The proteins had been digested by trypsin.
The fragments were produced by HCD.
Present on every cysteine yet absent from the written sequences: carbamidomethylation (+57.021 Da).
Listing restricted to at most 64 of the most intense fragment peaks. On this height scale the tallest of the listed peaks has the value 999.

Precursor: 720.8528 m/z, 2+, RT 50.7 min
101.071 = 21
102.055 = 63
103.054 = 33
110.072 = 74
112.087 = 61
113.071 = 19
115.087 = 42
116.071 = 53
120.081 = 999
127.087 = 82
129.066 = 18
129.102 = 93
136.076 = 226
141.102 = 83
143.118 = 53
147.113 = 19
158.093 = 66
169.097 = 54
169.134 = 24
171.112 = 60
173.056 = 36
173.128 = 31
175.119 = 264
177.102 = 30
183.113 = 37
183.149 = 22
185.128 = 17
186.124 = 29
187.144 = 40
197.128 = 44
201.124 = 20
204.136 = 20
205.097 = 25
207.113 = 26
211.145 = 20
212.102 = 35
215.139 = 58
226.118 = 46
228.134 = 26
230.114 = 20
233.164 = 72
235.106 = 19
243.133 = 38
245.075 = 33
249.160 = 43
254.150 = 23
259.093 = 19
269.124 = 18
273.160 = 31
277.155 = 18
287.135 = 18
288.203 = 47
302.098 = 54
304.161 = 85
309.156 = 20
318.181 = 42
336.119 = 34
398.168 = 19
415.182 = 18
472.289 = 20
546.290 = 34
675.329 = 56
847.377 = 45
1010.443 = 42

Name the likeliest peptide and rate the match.
* LGFIYGDELEER, 0.99

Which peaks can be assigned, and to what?
ion	m/z
immonium E	102.055
immonium R-NH3	112.087
immonium F	120.081
immonium Y	136.076
a2	143.118
y1-NH3	158.093
b2	171.112
GD internal	173.056
y1	175.119
GF-CO internal	177.102
GF internal	205.097
EL-CO internal	215.139
EL internal	243.133
DE internal	245.075
IY-CO internal	249.160
EE internal	259.093
IY internal	277.155
y2-NH3	287.135
GDE internal	302.098
y2	304.161
b3	318.181
YGD internal	336.119
GDEL internal	415.182
y4	546.290
y5	675.329
y7	847.377
y8	1010.443

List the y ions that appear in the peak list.
y1, y2, y4, y5, y7 and y8.